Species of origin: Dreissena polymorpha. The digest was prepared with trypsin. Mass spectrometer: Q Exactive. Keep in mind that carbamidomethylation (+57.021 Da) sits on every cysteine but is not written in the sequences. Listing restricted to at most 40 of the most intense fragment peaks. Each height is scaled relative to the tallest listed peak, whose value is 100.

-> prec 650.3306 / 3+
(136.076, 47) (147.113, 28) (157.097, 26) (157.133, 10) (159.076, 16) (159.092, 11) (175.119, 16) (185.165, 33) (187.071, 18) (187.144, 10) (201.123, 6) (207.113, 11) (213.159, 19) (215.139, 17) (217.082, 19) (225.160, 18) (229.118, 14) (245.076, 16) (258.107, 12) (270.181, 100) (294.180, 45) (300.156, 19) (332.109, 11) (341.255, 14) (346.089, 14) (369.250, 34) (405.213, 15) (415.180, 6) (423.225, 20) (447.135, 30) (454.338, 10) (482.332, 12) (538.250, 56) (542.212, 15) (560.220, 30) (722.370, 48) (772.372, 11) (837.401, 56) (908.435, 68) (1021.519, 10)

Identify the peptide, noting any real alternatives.
GVLVLTDDDIADAIDEFK
Chance of being right: 99%

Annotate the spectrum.
270.18 = b3, 908.44 = y8, 538.25 = y4, 837.40 = y7, 722.37 = y6, 294.18 = y2, 369.25 = b4, 185.17 = internal-VL-CO, 447.14 = internal-TDDD, 147.11 = y1, 157.10 = b2, 423.23 = y3, 213.16 = internal-VL, 300.16 = internal-DIA, 217.08 = internal-TD, 187.07 = internal-AD, 215.14 = internal-LT, 245.08 = internal-DE, 159.08 = internal-AD-CO, 405.21 = y3-H2O, 346.09 = internal-DDD, 229.12 = internal-DI, 341.26 = a4, 482.33 = b5, 258.11 = internal-ADA, 332.11 = internal-TDD, 1021.52 = y9, 454.34 = a5, 187.14 = internal-LT-CO, 415.18 = internal-DDIA, 201.12 = internal-DI-CO

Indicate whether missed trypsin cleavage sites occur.
No.

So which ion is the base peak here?
For m/z 270.181, the assignment is b3: the first 3 residues (GVL), charge 1+.